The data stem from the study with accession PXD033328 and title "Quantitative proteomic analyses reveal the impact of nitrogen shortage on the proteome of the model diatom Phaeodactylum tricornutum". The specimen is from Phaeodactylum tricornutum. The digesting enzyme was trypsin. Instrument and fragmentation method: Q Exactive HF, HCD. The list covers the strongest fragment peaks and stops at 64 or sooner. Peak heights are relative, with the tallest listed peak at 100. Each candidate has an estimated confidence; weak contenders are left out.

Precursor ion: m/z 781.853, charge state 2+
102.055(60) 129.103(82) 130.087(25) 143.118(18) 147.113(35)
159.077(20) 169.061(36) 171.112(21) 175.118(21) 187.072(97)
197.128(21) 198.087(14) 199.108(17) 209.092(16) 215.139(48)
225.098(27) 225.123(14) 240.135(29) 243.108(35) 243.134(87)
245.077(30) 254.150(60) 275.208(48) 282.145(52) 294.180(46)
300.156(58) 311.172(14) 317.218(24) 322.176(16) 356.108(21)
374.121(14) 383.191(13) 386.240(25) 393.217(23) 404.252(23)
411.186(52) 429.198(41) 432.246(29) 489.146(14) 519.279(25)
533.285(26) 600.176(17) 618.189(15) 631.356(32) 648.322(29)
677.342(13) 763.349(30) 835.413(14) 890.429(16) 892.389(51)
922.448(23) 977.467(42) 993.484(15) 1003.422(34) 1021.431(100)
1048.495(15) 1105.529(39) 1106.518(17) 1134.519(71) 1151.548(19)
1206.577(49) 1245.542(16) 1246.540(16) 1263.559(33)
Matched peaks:
102.055 a1
129.103 y1-H2O
130.087 y1-NH3
143.118 internal GL-CO
147.113 y1
159.077 a2
169.061 b2-H2O
171.112 internal GL
187.072 b2
215.139 internal LE-CO
225.123 internal LE-H2O
243.134 internal LE
245.077 internal ED
275.208 y2
282.145 b3-H2O
300.156 b3
356.108 internal EED-H2O
374.121 internal EED
386.240 y3-H2O
404.252 y3
411.186 b4-H2O
429.198 b4
489.146 internal EDED
519.279 y4
648.322 y5
763.349 y6
892.389 y7
1003.422 y8-H2O
1021.431 y8
1134.519 y9
1245.542 y10-H2O
1246.540 y10-NH3
1263.559 y10
Leading candidate: EGLEIEEDEDEKK [99%]
Molecular formula: C64H103N15O30
Matched intensity: 64%
Bonds covered: 11 of 12
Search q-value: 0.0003
Protein's organism: Phaeodactylum tricornutum
Observed mass: 1561.691 Da
Probable second peptide in the scan: QNITGASSGDLSNAAR, 2+, precursor 781.38. Ions: y1 175.118, b2 243.108, y6 631.356, y9 890.429, y10 977.467, y12 1105.529, y13 1206.577